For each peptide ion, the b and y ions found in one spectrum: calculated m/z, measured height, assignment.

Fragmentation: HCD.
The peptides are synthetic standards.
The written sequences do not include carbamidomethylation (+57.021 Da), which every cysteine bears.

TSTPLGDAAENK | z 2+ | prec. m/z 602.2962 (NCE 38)
- 147.113 41% "y1"
- 189.087 24% "b2"
- 261.156 50% "y2"
- 390.198 16% "y3"
- 457.733 55% "y9(2+)"
- 461.235 21% "y4"
- 508.256 5% "y10(2+)"
- 532.273 38% "y5"
- 647.299 13% "y6"
- 704.321 100% "y7"
- 817.405 50% "y8"
- 914.458 72% "y9"

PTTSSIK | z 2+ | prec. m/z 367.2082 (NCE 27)
- 147.113 38% "y1"
- 199.108 16% "b2"
- 260.197 12% "y2"
- 347.229 7% "y3"
- 387.187 2% "b4"
- 434.261 10% "y4"
- 474.219 4% "b5"
- 535.309 50% "y5"
- 636.356 100% "y6"

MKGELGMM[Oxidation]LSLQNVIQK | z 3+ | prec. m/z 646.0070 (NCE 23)
- 147.113 46% "y1"
- 275.171 31% "y2"
- 388.255 18% "y3"
- 421.758 9% "y7(2+)"
- 447.698 39% "b8(2+)"
- 465.274 10% "y8(2+)"
- 504.240 14% "b9(2+)"
- 547.756 35% "b10(2+)"
- 559.291 14% "b5"
- 601.367 42% "y5"
- 668.327 11% "b12(2+)"
- 725.349 10% "b13(2+)"
- 729.425 100% "y6"
- 747.353 42% "b7"
- 774.883 40% "b14(2+)"
- 831.425 26% "b15(2+)"
- 842.509 55% "y7"
- 894.388 35% "b8"
- 929.541 65% "y8"
- 1042.625 36% "y9"

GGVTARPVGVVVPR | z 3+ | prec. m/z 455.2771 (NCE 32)
- 115.050 2% "b2"
- 136.589 1% "y2(2+)"
- 175.119 4% "y1"
- 186.124 1% "y3(2+)"
- 214.119 4% "b3"
- 271.656 1% "b6(2+)"
- 272.172 9% "y2"
- 315.166 2% "b4"
- 320.182 1% "b7(2+)"
- 371.240 7% "y3"
- 398.227 1% "b9(2+)"
- 411.763 1% "y8(2+)"
- 447.761 1% "b10(2+)"
- 470.309 14% "y4"
- 489.814 4% "y9(2+)"
- 525.333 25% "y10(2+)"
- 542.305 2% "b6"
- 546.830 1% "b12(2+)"
- 569.377 2% "y5"
- 575.856 100% "y11(2+)"
- 625.391 6% "y12(2+)"
- 626.398 8% "y6"
- 725.467 1% "y7"
- 738.426 1% "b8"
- 795.447 4% "b9"
- 822.520 13% "y8"
- 894.516 2% "b10"
- 993.584 1% "b11"

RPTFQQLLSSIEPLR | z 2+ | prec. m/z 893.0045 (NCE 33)
- 175.119 58% "y1"
- 288.203 6% "y2"
- 385.256 100% "y3"
- 436.243 7% "b7(2+)"
- 492.785 9% "b8(2+)"
- 514.298 8% "y4"
- 536.301 7% "b9(2+)"
- 814.954 8% "y14(2+)"
- 914.531 8% "y8"
- 984.562 10% "b8"
- 1158.627 7% "b10"
- 1271.711 8% "b11"
- 1283.732 7% "y11"
- 1400.753 73% "b12"
- 1430.800 7% "y12"
- 1610.890 19% "b14"
- 1628.901 20% "y14"

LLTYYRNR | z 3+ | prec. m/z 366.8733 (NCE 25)
- 175.119 2% "y1"
- 223.135 1% "y3(2+)"
- 227.175 3% "b2"
- 289.162 1% "y2"
- 304.667 1% "y4(2+)"
- 328.223 1% "b3"
- 386.198 4% "y5(2+)"
- 405.729 1% "b6(2+)"
- 436.722 100% "y6(2+)"
- 445.263 1% "y3"
- 462.751 1% "b7(2+)"
- 493.264 63% "y7(2+)"
- 608.326 1% "y4"
- 771.390 1% "y5"
- 872.437 1% "y6"

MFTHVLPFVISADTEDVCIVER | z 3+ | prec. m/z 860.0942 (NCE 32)
- 175.119 65% "y1"
- 304.162 28% "y2"
- 403.230 54% "y3"
- 516.314 21% "y4"
- 517.223 28% "b4"
- 616.291 66% "b5"
- 676.345 56% "y5"
- 729.375 100% "b6"
- 775.413 57% "y6"
- 890.440 71% "y7"
- 973.496 74% "b8"
- 1019.483 34% "y8"
- 1072.565 84% "b9"
- 1120.530 60% "y9"
- 1185.649 17% "b10"
- 1235.557 55% "y10"
- 1306.594 52% "y11"
- 1393.626 50% "y12"
- 1506.710 25% "y13"

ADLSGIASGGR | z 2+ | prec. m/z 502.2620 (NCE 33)
- 175.119 5% "y1"
- 187.071 17% "b2"
- 232.140 1% "y2"
- 280.661 1% "y6(2+)"
- 289.162 8% "y3"
- 300.155 12% "b3"
- 352.688 1% "y8(2+)"
- 376.194 25% "y4"
- 387.187 7% "b4"
- 409.230 1% "y9(2+)"
- 444.209 7% "b5"
- 447.231 79% "y5"
- 557.293 3% "b6"
- 560.315 19% "y6"
- 617.337 80% "y7"
- 628.330 1% "b7"
- 704.369 100% "y8"
- 715.362 1% "b8"
- 817.453 14% "y9"
- 932.480 3% "y10"